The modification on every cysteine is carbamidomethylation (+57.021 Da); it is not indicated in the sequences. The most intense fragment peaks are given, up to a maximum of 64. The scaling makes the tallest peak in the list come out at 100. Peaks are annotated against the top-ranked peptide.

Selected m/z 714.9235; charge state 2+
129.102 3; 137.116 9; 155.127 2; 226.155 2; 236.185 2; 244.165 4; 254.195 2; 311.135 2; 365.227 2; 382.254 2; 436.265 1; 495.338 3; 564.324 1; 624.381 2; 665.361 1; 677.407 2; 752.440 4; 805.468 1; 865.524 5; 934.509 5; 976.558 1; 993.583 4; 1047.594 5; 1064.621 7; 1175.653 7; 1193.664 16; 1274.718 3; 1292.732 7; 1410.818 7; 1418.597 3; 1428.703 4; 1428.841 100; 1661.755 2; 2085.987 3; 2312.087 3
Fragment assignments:
| m/z | ion |
|---|---|
| 155.127 | y1 |
| 254.195 | y2 |
| 382.254 | y3 |
| 495.338 | y4 |
| 624.381 | y5 |
| 752.440 | y6 |
| 865.524 | y7 |
| 993.583 | y8 |
| 1064.621 | y9 |
| 1193.664 | y10 |
| 1292.732 | y11 |
| 236.185 | b2 |
| 365.227 | b3 |
| 436.265 | b4 |
| 564.324 | b5 |
| 677.407 | b6 |
| 805.468 | b7 |
| 934.509 | b8 |
| 1047.594 | b9 |
| 1175.653 | b10 |
| 1274.718 | b11 |
| 137.116 | y1-H2O |
| 976.558 | y8-NH3 |
| 1428.841 | precursor |
Leading candidate: K(+8)VEAQLQELQVK(+8)
Estimated confidence: secure
Modified residues: a heavy SILAC label on K1 and a heavy SILAC label on K12
Formula: C50[13C]12H109N13[15N]4O20
Monoisotopic mass: 1427.8319 Da
Precursor error: +0.4 ppm
Bonds covered: 11 of 11
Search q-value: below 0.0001
Protein match: Myosin-9 (MYH9, P35579)
Residues: 1249-1260
Organism: Homo sapiens
Neutral mass: 1427.832 Da

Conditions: Origin (species): Homo sapiens. The sample: strain: Jurkat T cells with heavy-labelled Raji B cells; material: PD-1-OST affinity-purified complexes from cell lysate; extract: Strep-Tactin affinity purification. Peptides were produced with trypsin as the protease. The spectra were recorded on Orbitrap Fusion Lumos. Fragment m/z values are singly charged equivalents where a charge could be assigned, and as recorded otherwise.